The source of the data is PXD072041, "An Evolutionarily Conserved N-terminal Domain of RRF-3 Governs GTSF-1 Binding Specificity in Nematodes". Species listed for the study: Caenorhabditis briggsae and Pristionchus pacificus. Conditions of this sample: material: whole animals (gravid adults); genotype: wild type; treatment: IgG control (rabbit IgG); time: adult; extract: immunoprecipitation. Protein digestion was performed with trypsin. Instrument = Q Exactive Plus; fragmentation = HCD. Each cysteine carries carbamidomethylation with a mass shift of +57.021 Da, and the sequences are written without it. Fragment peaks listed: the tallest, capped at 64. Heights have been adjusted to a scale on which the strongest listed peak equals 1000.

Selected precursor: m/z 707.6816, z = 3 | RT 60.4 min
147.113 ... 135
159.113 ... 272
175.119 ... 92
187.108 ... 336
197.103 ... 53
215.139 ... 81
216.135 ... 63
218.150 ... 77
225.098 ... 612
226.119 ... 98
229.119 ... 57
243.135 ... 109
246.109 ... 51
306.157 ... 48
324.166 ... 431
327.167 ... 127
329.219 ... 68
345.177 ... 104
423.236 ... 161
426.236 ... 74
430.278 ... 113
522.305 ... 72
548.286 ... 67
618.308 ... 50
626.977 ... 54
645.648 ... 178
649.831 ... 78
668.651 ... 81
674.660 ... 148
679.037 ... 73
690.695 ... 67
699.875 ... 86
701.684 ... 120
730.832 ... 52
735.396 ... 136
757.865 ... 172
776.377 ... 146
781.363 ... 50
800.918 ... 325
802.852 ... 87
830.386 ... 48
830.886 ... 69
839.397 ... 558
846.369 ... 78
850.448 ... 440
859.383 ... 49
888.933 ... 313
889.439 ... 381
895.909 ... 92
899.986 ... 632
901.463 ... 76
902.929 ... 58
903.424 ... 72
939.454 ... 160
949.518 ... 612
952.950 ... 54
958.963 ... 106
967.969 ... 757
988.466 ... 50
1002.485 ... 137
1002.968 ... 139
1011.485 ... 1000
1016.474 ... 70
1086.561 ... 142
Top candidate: VSGTVYTDRGDEHLEMLAK
Estimated confidence: 99%
Calculated monoisotopic mass: 2120.0208 Da
Mass error: +1.0 ppm
Bond coverage: 11 of 18
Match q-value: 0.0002
Protein: sphinganine-1-phosphate aldolase (WBGene00090305, A0A2A6BR12)
Position in protein: 579-597
Taxon: Pristionchus pacificus
Observed mass: 2120.023 Da
Fragment annotation: 147.113 = y1, 159.113 = a2, 187.108 = b2, 215.139 = LE-28 internal, 216.135 = a3, 218.150 = y2, 226.119 = b3-18, 243.135 = LE internal, 246.109 = SGT internal, 327.167 = b4-18, 345.177 = b4, 426.236 = b5-18, 645.648 = y17^3, 649.831 = y11^2, 674.660 = y18^3, 701.684 = prec-18^3, 757.865 = y13^2, 830.386 = b15^2, 830.886 = y14-17^2, 839.397 = y14^2, 888.933 = y15^2, 889.439 = y15^2 M+1, 895.909 = b16^2, 939.454 = y16^2, 958.963 = y17-18^2, 967.969 = y17^2, 1002.485 = y18-18^2, 1002.968 = y18-17^2, 1011.485 = y18^2